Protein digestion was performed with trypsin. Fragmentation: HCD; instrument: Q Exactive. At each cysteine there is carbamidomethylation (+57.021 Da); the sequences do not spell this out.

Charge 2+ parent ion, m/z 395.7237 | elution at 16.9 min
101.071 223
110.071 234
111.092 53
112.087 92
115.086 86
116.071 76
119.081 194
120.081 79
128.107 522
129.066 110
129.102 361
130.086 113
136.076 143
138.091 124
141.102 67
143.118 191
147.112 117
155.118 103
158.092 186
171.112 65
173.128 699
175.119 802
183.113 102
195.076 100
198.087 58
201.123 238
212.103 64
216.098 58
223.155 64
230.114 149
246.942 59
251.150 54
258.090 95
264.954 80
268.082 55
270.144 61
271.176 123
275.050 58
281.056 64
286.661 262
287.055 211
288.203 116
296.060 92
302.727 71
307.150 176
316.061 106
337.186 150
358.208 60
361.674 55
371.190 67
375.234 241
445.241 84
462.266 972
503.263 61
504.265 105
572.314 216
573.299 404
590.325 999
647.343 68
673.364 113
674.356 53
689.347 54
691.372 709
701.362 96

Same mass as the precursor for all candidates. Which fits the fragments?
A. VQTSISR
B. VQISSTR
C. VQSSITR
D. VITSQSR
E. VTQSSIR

E fits best. Series b and y, matched ions: 4 for A, 2 for B, 2 for C, 2 for D and 7 for E.

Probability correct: 99%
Peak annotations: 175.119 is y1, 288.203 is y2, 375.234 is y3, 462.266 is y4, 590.325 is y5, 691.372 is y6, 201.123 is b2, 158.092 is y1-NH3, 271.176 is y2-NH3, 358.208 is y3-NH3, 445.241 is y4-NH3, 572.314 is y5-H2O, 573.299 is y5-NH3, 286.661 is y5-H2O(2+), 673.364 is y6-H2O, 337.186 is y6-H2O(2+), 183.113 is b2-H2O, 173.128 is a2, 198.087 is int. QS-H2O, 212.103 is int. TQ-H2O, 216.098 is int. QS, 230.114 is int. TQ, 101.071 is Q immonium, 112.087 is R-NH3 immonium